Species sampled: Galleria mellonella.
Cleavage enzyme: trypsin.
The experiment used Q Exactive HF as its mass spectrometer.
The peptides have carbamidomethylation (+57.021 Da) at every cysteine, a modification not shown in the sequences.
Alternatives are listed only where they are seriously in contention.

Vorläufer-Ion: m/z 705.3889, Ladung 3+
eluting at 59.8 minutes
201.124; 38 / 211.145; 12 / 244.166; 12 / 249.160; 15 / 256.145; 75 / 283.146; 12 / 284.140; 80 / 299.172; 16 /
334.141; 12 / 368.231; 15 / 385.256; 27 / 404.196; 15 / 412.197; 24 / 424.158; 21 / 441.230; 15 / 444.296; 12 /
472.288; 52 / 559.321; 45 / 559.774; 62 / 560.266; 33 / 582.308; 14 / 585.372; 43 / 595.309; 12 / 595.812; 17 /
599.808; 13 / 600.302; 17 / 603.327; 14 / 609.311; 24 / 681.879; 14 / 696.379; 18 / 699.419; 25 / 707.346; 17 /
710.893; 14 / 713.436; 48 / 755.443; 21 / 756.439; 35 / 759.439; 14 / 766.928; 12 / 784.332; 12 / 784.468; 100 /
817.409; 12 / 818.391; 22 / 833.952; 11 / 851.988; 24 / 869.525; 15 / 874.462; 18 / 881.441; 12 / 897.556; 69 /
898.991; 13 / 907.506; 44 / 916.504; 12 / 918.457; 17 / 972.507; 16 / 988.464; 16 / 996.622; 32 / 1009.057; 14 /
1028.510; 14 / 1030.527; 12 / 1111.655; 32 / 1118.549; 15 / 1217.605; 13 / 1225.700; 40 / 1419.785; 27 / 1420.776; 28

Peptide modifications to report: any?
No, nothing to report.

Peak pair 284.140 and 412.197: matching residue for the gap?
The gap amounts to 128.057; the matching residue is glutamine (Q) at residue mass 128.059.

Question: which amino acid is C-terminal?
R, arginine.

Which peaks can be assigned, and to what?
y3 385.256
y4 472.288
y5 585.372
y6 713.436
y7 784.468
y8 897.556
y9 996.622
y10 1111.655
y11 1225.700
y12++ 681.879
y13 1419.785
y14++ 766.928
y16++ 851.988
y18++ 1009.057
b2 284.140
b3 412.197
b5 582.308
b10 1118.549
b10++ 559.774
b11 1217.605
b11++ 609.311
y3-NH3 368.231
y17-NH3++ 907.506
b11-H2O++ 600.302
a2 256.145
internal LS 201.124
internal PL 211.145
internal QGL 299.172
internal GHND 424.158
y13 isotope 1420.776

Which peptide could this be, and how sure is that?
* PWQGLIGHNDVLAQLSPLR 99%

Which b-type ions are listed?
b2, b3, b5, b10 and b11.

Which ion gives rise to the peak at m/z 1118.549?
m/z 1118.549 corresponds to b10, i.e. the first 10 residues (PWQGLIGHND), charge 1+.